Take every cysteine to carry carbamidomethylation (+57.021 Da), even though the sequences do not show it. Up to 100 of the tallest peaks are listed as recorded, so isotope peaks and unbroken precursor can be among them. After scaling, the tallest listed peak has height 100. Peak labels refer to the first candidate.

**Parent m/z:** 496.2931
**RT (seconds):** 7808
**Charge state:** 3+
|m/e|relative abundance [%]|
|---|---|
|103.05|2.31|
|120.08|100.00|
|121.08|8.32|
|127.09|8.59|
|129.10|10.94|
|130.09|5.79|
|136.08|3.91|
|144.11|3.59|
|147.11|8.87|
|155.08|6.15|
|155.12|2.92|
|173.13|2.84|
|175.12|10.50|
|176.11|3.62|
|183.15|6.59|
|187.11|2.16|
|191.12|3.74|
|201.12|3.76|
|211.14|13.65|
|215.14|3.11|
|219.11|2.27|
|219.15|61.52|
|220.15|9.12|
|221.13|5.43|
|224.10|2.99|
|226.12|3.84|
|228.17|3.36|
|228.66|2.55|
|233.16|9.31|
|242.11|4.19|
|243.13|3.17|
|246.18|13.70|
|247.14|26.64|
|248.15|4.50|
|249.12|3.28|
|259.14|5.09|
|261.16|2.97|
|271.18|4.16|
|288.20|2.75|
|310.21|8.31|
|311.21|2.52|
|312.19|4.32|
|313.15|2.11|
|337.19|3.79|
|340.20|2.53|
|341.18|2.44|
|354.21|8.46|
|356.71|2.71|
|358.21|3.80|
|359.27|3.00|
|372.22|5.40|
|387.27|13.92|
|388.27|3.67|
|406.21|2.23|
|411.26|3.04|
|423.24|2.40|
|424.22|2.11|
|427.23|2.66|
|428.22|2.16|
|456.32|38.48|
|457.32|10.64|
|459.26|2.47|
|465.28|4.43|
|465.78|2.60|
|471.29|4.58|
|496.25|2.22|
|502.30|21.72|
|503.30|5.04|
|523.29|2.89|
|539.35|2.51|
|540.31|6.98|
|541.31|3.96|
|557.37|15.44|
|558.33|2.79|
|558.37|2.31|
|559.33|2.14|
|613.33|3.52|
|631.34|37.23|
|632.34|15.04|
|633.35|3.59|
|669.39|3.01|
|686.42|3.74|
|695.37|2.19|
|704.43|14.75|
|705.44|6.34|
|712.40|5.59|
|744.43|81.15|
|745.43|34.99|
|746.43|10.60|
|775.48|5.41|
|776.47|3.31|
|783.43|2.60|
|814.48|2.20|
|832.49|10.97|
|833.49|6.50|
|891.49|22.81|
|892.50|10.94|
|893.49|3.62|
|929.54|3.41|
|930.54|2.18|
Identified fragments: 120.08 imm. F; 121.08 imm. F 13C; 129.10 a1+; 130.09 y1-NH3+; 147.11 y1+; 224.10 internal SPG-H2O; 226.12 b2-H2O+; 228.17 y2-H2O+; 228.66 y4++; 242.11 internal SPG; 246.18 y2+; 310.21 internal PLV; 311.21 internal PLV 13C; 312.19 internal TPL; 313.15 internal SPGA; 341.18 internal VSPG; 354.21 b3-H2O+; 356.71 b7++; 359.27 y3+; 372.22 b3+; 411.26 internal TPLV; 456.32 y4+; 457.32 y4+ 13C; 459.26 internal FTPL; 465.28 y9++; 465.78 y9++ 13C; 471.29 b4+; 539.35 y5-H2O+; 540.31 b5-H2O+; 541.31 b5-H2O+ 13C; 557.37 y5+; 558.33 b5+; 558.37 y5+ 13C; 559.33 b5+ 13C; 686.42 y6-H2O+; 695.37 b7-NH3+; 704.43 y6+; 705.44 y6+ 13C; 712.40 b7+; 775.48 y7+; 783.43 b8+; 814.48 y8-H2O+; 832.49 y8+; 833.49 y8+ 13C; 929.54 y9+; 930.54 y9+ 13C
Possible peptides:
  [+43.0058]-ISKVSPGAFTPLVK: 99%
Modified residues: carbamylation on the N-terminus
Monoisotopic mass: 1485.8555 Da
Matched intensity: 42%
From protein: Decorin (DCN, P07585)
Position in protein: 117-130
Measured neutral mass: 1485.857 Da
Stretches of unproven order: I1-K3

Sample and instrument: Species: Homo sapiens. The sample: material: saphenous vein tissue; clinical group: normal saphenous vein; extract: 4 M guanidine hydrochloride extract. The digesting enzyme was trypsin. Fragmentation was done with HCD.